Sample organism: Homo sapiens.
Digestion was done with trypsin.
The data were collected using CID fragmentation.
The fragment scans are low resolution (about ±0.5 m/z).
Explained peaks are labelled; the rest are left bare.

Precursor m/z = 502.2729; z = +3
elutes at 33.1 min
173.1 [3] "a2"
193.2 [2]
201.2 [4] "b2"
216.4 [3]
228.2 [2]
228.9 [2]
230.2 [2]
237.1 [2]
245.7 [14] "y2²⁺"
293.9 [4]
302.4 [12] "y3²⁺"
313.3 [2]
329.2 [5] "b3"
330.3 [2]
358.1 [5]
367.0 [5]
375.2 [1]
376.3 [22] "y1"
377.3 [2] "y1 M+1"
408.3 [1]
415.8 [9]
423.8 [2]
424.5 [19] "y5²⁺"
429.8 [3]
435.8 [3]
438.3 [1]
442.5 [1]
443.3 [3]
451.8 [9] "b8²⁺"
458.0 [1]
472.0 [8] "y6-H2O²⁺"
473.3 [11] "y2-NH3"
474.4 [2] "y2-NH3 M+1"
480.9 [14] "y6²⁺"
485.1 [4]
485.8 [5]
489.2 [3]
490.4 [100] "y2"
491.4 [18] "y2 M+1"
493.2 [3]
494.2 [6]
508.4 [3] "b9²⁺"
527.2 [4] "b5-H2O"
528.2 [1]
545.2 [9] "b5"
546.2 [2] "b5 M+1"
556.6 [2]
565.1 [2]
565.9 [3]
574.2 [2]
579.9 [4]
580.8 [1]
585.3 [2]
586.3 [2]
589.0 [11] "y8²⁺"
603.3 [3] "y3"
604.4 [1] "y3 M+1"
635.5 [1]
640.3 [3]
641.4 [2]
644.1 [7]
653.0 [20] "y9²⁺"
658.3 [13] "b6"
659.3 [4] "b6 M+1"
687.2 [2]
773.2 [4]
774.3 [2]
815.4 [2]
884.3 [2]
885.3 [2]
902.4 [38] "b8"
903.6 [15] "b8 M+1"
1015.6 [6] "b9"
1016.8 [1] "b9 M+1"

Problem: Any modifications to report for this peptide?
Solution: Yes, the peptide bears a TMT 6/10/11-plex tag on K11.

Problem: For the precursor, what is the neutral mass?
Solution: In daltons, 1503.797, from (m/z − 1.00728) × 3.

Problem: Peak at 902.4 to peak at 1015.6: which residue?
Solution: A gap of 113.2 fits leucine or isoleucine (L/I), residue mass 113.1.

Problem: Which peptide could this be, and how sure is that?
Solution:
* SLQSELDEINK[+229.1629]: 99%

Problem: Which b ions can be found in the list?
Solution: b2, b3, b5, b6, b8 and b9.

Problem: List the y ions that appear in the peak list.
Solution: y1, y2, y3, y5, y6, y8 and y9.